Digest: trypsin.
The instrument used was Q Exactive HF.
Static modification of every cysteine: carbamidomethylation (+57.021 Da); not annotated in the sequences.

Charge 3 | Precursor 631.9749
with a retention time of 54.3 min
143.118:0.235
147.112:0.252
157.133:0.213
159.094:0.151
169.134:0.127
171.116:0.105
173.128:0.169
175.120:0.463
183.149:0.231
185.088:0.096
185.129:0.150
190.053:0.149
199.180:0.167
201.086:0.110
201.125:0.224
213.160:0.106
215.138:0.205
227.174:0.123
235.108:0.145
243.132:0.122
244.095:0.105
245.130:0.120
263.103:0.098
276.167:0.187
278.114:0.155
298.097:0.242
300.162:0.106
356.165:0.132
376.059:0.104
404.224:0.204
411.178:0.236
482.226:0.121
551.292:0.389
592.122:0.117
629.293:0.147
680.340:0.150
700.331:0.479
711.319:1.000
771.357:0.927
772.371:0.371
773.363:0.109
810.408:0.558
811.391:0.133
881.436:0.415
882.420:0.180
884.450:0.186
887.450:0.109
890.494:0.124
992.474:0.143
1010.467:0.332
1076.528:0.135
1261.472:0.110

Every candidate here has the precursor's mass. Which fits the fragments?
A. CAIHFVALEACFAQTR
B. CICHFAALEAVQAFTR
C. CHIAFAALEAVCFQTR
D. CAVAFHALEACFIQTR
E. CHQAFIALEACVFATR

Answer: C, CHIAFAALEAVCFQTR.

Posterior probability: 0.99
Labelled peaks:
  157.133 int. IA-28
  175.120 y1
  185.129 int. IA
  201.086 int. EA
  215.138 int. LE-28
  243.132 int. LE
  276.167 y2
  298.097 b2
  356.165 y5^2+
  404.224 y3
  411.178 b3
  482.226 b4
  551.292 y4
  629.293 b5
  700.331 b6
  711.319 y5
  771.357 b7
  810.408 y6
  881.436 y7
  884.450 b8
  992.474 y8-18
  1010.467 y8